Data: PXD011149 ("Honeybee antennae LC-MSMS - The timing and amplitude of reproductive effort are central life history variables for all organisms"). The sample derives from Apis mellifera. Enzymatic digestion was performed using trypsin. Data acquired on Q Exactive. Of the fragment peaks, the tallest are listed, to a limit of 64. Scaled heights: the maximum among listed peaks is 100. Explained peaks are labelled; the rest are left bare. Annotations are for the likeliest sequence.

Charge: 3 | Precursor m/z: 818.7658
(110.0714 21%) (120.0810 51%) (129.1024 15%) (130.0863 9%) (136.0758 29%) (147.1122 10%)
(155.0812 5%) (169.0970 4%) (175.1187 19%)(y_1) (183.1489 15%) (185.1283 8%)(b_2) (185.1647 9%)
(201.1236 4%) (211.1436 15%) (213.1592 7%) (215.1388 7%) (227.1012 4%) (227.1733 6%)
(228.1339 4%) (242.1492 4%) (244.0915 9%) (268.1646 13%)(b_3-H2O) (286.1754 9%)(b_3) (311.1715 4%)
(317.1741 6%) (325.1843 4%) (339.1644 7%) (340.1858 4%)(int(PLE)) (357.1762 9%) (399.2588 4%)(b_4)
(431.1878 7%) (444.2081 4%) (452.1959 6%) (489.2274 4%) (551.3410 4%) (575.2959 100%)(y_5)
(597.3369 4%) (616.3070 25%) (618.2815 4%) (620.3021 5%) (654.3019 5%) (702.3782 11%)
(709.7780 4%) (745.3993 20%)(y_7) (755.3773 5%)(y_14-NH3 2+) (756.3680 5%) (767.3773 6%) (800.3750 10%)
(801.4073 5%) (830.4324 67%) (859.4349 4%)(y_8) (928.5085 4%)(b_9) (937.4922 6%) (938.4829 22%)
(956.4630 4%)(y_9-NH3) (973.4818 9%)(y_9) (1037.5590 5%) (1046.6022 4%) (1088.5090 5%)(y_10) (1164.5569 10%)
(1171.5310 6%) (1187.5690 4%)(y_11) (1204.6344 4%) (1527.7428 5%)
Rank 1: LATLLGMLDPLEVDNNGIPMTAR (prob. 99%)
Modifications: none | Molecular formula: C106H180N28O34S2 | Calculated monoisotopic mass: 2453.2658 Da | Precursor error: +4.0 ppm | Intensity explained: 30% | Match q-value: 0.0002 | Source protein: 1-Cys peroxiredoxin (411852, A0A7M7R5T2) | Position in protein: 106-128 | Species: Apis mellifera | Residues the ladder does not order: L1-A2, L5-D9, P10-E12, G17-I18, P19-A22